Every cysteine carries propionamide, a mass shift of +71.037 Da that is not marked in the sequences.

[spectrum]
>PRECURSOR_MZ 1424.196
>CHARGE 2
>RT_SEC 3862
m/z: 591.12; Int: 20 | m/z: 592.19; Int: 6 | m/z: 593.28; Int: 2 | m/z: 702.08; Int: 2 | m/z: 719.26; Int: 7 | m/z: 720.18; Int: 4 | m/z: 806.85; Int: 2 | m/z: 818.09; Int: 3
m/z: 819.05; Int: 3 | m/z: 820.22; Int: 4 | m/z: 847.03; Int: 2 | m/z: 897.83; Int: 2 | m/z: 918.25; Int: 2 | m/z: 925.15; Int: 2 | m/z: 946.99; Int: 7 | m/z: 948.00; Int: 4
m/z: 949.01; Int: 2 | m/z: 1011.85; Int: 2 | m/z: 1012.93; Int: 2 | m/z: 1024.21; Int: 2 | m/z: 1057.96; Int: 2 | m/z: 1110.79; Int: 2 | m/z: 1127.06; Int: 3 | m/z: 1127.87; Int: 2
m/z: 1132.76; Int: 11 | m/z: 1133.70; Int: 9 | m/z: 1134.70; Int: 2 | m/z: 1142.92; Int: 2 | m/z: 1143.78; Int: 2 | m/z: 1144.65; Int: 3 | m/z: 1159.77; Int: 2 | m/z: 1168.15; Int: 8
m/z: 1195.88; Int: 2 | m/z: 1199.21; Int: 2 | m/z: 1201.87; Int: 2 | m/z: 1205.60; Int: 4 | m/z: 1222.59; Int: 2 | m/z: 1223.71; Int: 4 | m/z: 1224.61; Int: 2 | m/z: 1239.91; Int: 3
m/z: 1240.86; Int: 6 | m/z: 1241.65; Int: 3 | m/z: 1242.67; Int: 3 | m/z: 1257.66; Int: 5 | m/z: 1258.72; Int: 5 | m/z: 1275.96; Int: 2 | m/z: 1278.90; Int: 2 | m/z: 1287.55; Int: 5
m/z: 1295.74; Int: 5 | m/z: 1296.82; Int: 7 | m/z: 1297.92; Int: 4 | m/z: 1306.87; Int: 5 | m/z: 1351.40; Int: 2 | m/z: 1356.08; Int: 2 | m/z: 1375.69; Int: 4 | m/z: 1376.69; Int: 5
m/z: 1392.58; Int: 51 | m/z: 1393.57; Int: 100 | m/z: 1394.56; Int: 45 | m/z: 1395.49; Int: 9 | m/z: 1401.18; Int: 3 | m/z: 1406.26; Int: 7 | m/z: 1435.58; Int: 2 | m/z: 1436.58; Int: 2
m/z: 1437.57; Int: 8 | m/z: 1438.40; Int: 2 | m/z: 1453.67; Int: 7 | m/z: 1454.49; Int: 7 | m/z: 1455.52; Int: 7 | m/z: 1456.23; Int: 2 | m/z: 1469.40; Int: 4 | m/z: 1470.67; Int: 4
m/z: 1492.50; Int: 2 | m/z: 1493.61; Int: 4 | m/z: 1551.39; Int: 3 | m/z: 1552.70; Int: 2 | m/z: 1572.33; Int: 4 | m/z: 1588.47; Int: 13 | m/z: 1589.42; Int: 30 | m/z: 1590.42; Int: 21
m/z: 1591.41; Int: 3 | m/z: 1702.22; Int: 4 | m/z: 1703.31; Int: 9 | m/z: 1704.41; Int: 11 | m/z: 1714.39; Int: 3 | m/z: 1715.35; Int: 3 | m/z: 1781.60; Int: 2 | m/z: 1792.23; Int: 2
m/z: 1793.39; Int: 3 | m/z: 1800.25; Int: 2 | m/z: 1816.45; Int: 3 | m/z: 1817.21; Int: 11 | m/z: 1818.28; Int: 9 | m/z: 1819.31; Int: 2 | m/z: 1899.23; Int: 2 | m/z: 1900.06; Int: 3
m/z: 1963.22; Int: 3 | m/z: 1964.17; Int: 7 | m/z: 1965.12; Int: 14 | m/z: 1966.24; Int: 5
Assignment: AYYN[+0.9840]GISLFNNPVPYWEVQPATFR (low) or AYYNGISLFNNPVPYWEVQPATFR selected as M+1 (low)
Protein's organism: Homo sapiens
Precursor neutral mass: 2846.377 Da
Interpreted peaks (best match): y5 = 591.12 | y6 = 719.26 | y11 = 1393.57 | y12 = 1492.50 | y13 = 1589.42 | y16 = 1965.12 | y20^2+ = 1168.15 | b13 = 1454.49 | y11-H2O = 1375.69 | b13-NH3 = 1437.57 | y5 M+1 = 592.19 | y11 M+1 = 1394.56 | b13-NH3 M+1 = 1438.40 | b13 M+1 = 1455.52 | y13 M+1 = 1590.42 | y16 M+1 = 1966.24

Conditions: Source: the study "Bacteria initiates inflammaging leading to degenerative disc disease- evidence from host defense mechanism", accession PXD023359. Sample: Homo sapiens. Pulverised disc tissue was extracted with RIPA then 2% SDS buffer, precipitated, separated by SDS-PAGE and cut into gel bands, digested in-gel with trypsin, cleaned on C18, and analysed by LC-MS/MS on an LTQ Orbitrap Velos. Experimental condition: clinical group: normal disc. Proteolytic enzyme: trypsin. MS/MS on LTQ Orbitrap Velos, fragmentation by CID. Fragment m/z values are accurate only to about 0.5.